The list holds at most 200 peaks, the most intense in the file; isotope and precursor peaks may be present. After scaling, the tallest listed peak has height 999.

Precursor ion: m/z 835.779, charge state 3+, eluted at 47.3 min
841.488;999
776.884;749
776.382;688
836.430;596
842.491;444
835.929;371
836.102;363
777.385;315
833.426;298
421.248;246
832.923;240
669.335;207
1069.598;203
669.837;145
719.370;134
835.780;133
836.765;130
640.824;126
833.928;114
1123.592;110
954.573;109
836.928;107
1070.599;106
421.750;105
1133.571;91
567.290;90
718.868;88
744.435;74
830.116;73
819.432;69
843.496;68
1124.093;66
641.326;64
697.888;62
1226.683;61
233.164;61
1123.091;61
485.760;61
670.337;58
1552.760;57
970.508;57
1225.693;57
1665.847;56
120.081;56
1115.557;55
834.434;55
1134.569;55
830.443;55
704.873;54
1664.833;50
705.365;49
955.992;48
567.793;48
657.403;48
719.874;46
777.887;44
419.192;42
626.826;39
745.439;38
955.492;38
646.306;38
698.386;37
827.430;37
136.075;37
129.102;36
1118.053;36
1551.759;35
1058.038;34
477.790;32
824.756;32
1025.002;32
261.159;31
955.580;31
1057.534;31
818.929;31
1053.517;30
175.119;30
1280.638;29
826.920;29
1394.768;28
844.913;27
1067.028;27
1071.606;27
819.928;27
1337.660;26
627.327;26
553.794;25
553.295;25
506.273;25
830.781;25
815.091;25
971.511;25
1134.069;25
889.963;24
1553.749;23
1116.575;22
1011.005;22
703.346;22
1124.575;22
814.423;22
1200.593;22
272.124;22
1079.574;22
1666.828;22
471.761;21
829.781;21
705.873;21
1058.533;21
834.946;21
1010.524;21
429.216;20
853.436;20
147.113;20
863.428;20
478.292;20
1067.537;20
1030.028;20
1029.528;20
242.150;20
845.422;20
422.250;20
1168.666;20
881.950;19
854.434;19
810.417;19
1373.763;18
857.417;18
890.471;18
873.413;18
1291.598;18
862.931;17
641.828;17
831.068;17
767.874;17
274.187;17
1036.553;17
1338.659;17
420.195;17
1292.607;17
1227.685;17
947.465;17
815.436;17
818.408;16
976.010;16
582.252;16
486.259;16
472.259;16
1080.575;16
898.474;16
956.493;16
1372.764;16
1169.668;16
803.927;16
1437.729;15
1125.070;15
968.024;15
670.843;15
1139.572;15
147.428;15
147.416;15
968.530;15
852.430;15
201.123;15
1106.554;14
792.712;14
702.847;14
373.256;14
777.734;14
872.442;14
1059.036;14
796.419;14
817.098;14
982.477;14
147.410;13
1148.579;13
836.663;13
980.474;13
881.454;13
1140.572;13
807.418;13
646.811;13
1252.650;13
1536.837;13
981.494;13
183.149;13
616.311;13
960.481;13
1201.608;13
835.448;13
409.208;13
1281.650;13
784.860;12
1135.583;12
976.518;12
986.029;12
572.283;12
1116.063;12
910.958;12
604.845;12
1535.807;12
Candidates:
  FLSSHRELYFGVDLPSGNLVVR: 99%
PTMs: none; Molecular formula: C115H177N31O32
Fragment ions: 120.081 (immonium F) | 136.075 (immonium Y) | 175.119 (y1) | 201.123 (internal LS) | 233.164 (a2) | 261.159 (b2) | 272.124 (internal GVD) | 274.187 (y2) | 373.256 (y3) | 419.192 (internal FGVD) | 420.195 (internal FGVD isotope) | 421.248 (y8^2+) | 421.750 (y8^2+ isotope) | 422.250 (y8^2+ 2nd isotope) | 429.216 (b7^2+) | 477.790 (y9^2+) | 478.292 (y9^2+ isotope) | 485.760 (b8^2+) | 486.259 (b8^2+ isotope) | 567.290 (b9^2+) | 567.793 (b9^2+ isotope) | 572.283 (b5) | 640.824 (b10^2+) | 641.326 (b10^2+ isotope) | 641.828 (b10^2+ 2nd isotope) | 657.403 (y6) | 669.335 (b11^2+) | 669.837 (b11^2+ isotope) | 670.337 (b11^2+ 2nd isotope) | 670.843 (b11^2+ 3rd isotope) | 718.868 (b12^2+) | 719.370 (b12^2+ isotope) | 719.874 (b12^2+ 2nd isotope) | 744.435 (y7) | 745.439 (y7 isotope) | 767.874 (b13-NH3^2+) | 776.382 (b13^2+) | 776.884 (b13^2+ isotope) | 777.385 (b13^2+ 2nd isotope) | 777.887 (b13^2+ 3rd isotope) | 829.781 (p-H2O^3+) | 832.923 (b14^2+) | 833.426 (b14^2+ isotope) | 833.928 (b14^2+ 2nd isotope) | 834.434 (b14^2+ 3rd isotope) | 835.780 (p^3+) | 841.488 (y8) | 842.491 (y8 isotope) | 843.496 (y8 2nd isotope) | 857.417 (b7) | 872.442 (b15-H2O^2+) | 881.454 (b15^2+) | 881.950 (b15^2+ isotope) | 954.573 (y9) | 955.580 (y9 isotope) | 970.508 (b8) | 971.511 (b8 isotope) | 1069.598 (y10) | 1070.599 (y10 isotope) | 1071.606 (y10 2nd isotope) | 1079.574 (y19^2+) | 1115.557 (b9-H2O) | 1116.575 (b20^2+) | 1123.091 (y20^2+) | 1123.592 (y20^2+ isotope) | 1124.093 (y20^2+ 2nd isotope) | 1133.571 (b9) | 1134.569 (b9 isotope) | 1168.666 (y11) | 1169.668 (y11 isotope) | 1225.693 (y12) | 1252.650 (a10) | 1280.638 (b10) | 1281.650 (b10 isotope) | 1337.660 (b11) | 1338.659 (b11 isotope) | 1372.764 (y13) | 1373.763 (y13 isotope) | 1535.807 (y14) | 1551.759 (b13) | 1552.760 (b13 isotope) | 1664.833 (b14) | 1665.847 (b14 isotope)

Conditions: The sample: run type: standard. MS/MS fragmentation: HCD. Material: synthetic peptides.